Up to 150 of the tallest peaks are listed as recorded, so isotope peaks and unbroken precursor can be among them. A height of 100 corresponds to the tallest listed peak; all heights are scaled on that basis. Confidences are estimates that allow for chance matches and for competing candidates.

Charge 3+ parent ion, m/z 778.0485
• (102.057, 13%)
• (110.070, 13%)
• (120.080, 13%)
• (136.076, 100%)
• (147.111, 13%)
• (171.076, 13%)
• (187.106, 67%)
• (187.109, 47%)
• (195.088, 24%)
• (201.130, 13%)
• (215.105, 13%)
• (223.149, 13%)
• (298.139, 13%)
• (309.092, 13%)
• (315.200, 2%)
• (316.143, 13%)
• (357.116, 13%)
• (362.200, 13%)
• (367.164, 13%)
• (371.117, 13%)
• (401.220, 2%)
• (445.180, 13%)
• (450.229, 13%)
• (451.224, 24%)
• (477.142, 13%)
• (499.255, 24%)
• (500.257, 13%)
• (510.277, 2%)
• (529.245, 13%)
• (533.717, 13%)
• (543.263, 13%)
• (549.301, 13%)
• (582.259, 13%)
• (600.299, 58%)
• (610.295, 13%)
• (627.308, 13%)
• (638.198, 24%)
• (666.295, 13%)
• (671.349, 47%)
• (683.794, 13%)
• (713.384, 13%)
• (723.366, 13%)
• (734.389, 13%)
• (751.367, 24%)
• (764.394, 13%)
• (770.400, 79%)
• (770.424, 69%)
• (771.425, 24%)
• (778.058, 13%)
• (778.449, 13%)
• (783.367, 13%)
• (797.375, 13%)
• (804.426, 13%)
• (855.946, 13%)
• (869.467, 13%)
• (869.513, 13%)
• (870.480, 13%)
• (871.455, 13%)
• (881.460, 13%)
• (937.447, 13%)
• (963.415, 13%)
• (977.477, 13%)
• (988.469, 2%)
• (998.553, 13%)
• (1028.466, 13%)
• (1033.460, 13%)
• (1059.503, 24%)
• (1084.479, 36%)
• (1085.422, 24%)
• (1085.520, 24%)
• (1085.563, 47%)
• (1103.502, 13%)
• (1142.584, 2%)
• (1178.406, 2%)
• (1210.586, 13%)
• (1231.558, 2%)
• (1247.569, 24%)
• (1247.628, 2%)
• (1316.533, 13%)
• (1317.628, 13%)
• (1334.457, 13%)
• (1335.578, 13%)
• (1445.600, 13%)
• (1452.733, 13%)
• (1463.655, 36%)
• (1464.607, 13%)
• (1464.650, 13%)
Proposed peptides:
* DVSGAAHIEGFYSEVVATHGSAK, probability 99%
Chemical formula: C102H154N28O35
Theoretical neutral mass: 2331.1131 Da
Cleavages seen: 14 of 22
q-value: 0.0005
Measured neutral mass: 2331.124 Da
Annotation:
- immonium E, 102.057
- immonium H, 110.070
- immonium F, 120.080
- immonium Y, 136.076
- y(1), 147.111
- internal VS, 187.106
- a(2), 187.109
- internal HG, 195.088
- y(2)-NH3, 201.130
- b(2), 215.105
- y(4), 362.200
- internal AHIE, 451.224
- y(5), 499.255
- y(5) 13C, 500.257
- y(11) 2+, 543.263
- y(6), 600.299
- y(7), 671.349
- a(8), 723.366
- b(8), 751.367
- y(8), 770.424
- y(8) 13C, 771.425
- y(9), 869.467
- y(9) 13C, 870.480
- b(10), 937.447
- y(10), 998.553
- y(21) 2+, 1059.503
- b(11), 1084.479
- y(11), 1085.563
- y(12)-NH3, 1231.558
- b(12), 1247.569
- b(13)-H2O, 1316.533
- b(14)-H2O, 1445.600
- y(14), 1452.733
- b(14), 1463.655
- b(14) 13C, 1464.650

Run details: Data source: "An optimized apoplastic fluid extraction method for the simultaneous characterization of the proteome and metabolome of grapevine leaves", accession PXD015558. Source organism: Vitis vinifera. Experimental condition: material: leaf apoplastic fluid; extract: apoplastic proteins, methanol/ammonium acetate precipitated, in-gel trypsin digest. Digestion was done with trypsin. Tandem mass spectra were obtained on TripleTOF 6600.